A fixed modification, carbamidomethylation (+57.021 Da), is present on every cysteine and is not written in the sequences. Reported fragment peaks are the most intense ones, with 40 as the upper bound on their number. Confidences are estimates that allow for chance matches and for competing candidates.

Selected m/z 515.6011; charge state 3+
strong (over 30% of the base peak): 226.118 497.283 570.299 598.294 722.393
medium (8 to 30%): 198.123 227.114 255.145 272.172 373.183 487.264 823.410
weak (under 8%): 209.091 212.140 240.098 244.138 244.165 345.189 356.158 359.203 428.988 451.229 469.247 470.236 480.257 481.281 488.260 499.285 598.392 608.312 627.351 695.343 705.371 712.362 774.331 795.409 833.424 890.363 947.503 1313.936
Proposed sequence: SREPQPQPQPQPR, probability 99%
Calculated monoisotopic mass: 1543.7855 Da
Share of listed intensity explained: 88%
Backbone bonds with an ion: 8 of 12
From protein: Uncharacterized protein (LMXM_31_3150, E9B398)
Protein positions: 414-426
Ions assigned:
m/z 272.172: y2
m/z 497.283: y4
m/z 722.393: y6
m/z 947.503: y8
m/z 244.138: b2
m/z 373.183: b3
m/z 470.236: b4
m/z 598.294: b5
m/z 695.343: b6
m/z 823.410: b7
m/z 255.145: y2-17
m/z 480.257: y4-17
m/z 608.312: y5-17
m/z 705.371: y6-17
m/z 833.424: y7-17
m/z 227.114: b2-17
m/z 356.158: b3-17
m/z 345.189: a3
m/z 570.299: a5
m/z 795.409: a7
m/z 198.123: int(PQ-28)
m/z 226.118: int(PQ)
m/z 451.229: int(PQPQ)

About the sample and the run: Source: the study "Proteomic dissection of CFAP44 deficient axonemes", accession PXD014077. This one is from Leishmania mexicana MHOM/GT/2001/U1103. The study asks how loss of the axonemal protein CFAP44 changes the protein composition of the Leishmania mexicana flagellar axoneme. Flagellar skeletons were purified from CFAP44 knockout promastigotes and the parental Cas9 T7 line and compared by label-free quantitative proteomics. Digestion enzyme: trypsin. Acquisition: HCD on Q Exactive.